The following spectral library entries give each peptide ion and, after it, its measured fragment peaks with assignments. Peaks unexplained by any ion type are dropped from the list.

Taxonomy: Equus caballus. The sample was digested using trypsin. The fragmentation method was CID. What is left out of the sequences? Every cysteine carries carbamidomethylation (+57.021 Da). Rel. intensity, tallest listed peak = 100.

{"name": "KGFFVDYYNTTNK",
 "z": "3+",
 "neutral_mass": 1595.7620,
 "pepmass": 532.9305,
 "msms": [[72.080,100.0,"imm(V)"],[87.055,15.4,"imm(N)"],[120.081,19.0,"imm(F)"],[129.103,27.8,"y1-18"],[136.076,81.1,"imm(Y)"],[147.112,26.3,"y1"],[173.090,13.3,"y3-17^2"],[261.158,10.7,"y2"],[577.291,28.7,"y5"],[694.352,18.0,"b6"],[740.354,10.1,"y6"],[857.417,11.4,"b7"]]}
Reliability: 0.99